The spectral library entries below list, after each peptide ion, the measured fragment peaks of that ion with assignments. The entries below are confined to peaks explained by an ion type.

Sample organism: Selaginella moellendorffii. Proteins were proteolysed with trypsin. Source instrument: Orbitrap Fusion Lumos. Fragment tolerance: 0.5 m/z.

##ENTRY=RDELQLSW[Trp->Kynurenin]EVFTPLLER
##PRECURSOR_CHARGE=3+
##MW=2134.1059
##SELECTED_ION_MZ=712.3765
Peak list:
#1 MZ:514.38 | intensity:5 | assignment:b_4
#2 MZ:581.66 | intensity:66 | assignment:b_9²⁺
#3 MZ:622.14 | intensity:34 | assignment:b_10-H2O²⁺
#4 MZ:627.54 | intensity:54 | assignment:y_5
#5 MZ:631.17 | intensity:100 | assignment:b_10²⁺
#6 MZ:642.46 | intensity:20 | assignment:b_5
#7 MZ:691.31 | intensity:17 | assignment:y_11²⁺
#8 MZ:695.70 | intensity:30 | assignment:b_11-H2O²⁺
#9 MZ:704.63 | intensity:28 | assignment:b_11²⁺
#10 MZ:728.61 | intensity:48 | assignment:y_6
#11 MZ:729.62 | intensity:23 | assignment:y_6 13C
#12 MZ:746.17 | intensity:17 | assignment:b_12-H2O²⁺
#13 MZ:754.99 | intensity:43 | assignment:b_12²⁺
#14 MZ:755.62 | intensity:62 | assignment:b_6
#15 MZ:756.62 | intensity:18 | assignment:b_6 13C
#16 MZ:842.68 | intensity:22 | assignment:b_7
#17 MZ:843.66 | intensity:11 | assignment:b_7 13C
#18 MZ:857.69 | intensity:16 | assignment:y_7-H2O
#19 MZ:875.75 | intensity:96 | assignment:y_7
#20 MZ:876.71 | intensity:42 | assignment:y_7 13C
#21 MZ:916.80 | intensity:16 | assignment:b_15²⁺
#22 MZ:974.76 | intensity:28 | assignment:y_8
#23 MZ:975.79 | intensity:12 | assignment:y_8 13C
//
Match probability: 0.90

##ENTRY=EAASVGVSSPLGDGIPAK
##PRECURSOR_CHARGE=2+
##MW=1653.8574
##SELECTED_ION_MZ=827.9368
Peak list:
#1 MZ:315.37 | intensity:28 | assignment:y_3
#2 MZ:596.49 | intensity:28 | assignment:b_7-H2O
#3 MZ:614.67 | intensity:17 | assignment:b_7
#4 MZ:657.60 | intensity:16 | assignment:y_7
#5 MZ:683.63 | intensity:15 | assignment:b_8-H2O or y_15-H2O²⁺
#6 MZ:701.56 | intensity:15 | assignment:b_8
#7 MZ:788.65 | intensity:24 | assignment:b_9
#8 MZ:867.75 | intensity:46 | assignment:y_9
#9 MZ:868.74 | intensity:32 | assignment:y_9 13C
#10 MZ:954.74 | intensity:53 | assignment:y_10
#11 MZ:1041.74 | intensity:100 | assignment:y_11
#12 MZ:1042.75 | intensity:36 | assignment:y_11 13C
#13 MZ:1197.92 | intensity:87 | assignment:y_13
#14 MZ:1198.86 | intensity:34 | assignment:y_13 13C
#15 MZ:1340.98 | intensity:73 | assignment:b_15
#16 MZ:1341.97 | intensity:26 | assignment:b_15 13C
//
Match probability: 0.99